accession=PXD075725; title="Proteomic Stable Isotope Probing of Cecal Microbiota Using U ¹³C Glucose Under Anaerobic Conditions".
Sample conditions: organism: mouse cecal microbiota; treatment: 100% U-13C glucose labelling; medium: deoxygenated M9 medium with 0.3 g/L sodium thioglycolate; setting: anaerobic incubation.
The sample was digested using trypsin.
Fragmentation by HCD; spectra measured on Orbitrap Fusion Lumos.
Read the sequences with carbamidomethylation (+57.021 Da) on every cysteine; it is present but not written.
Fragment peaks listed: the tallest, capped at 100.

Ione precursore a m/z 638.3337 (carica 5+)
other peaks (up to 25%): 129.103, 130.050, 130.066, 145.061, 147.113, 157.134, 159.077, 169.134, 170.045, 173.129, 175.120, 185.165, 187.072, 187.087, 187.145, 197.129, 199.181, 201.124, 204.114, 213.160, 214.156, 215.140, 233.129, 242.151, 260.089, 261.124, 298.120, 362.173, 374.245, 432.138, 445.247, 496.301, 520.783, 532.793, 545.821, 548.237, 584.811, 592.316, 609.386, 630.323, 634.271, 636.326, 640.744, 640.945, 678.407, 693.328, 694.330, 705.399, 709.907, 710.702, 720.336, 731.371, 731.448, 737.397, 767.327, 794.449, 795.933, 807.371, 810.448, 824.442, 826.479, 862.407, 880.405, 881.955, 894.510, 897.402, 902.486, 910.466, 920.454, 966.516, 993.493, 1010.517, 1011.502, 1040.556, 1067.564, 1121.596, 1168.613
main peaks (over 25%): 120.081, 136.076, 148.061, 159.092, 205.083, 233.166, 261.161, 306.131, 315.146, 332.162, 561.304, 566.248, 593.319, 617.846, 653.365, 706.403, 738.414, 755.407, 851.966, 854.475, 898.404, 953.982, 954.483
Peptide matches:
1) TARPDLTVWQISGDGDGLAIGGNHFIHALR (prob. 0.99)
Explained intensity: 37%
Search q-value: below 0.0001
Observed mass: 3186.632 Da
Explained peaks:
* 120.081 = immonium F
* 159.092 = immonium W
* 175.120 = y1
* 242.151 = internal-GLA
* 260.089 = internal-SGD
* 496.301 = y4
* 520.783 = b9²⁺
* 532.793 = y9²⁺
* 561.304 = y10²⁺
* 584.811 = b10²⁺
* 609.386 = y5
* 617.846 = y11²⁺
* 636.326 = y19³⁺
* 653.365 = y12²⁺
* 709.907 = y13²⁺
* 737.397 = b7-H2O
* 738.414 = y14²⁺
* 755.407 = b7
* 795.933 = y15²⁺
* 824.442 = y16²⁺
* 826.479 = a8
* 854.475 = b8
* 881.955 = y17²⁺
* 910.466 = y18²⁺
* 953.982 = y19²⁺
* 954.483 = y19²⁺ iso1
* 1010.517 = y20²⁺
* 1040.556 = b9
* 1121.596 = y10
* 1168.613 = b10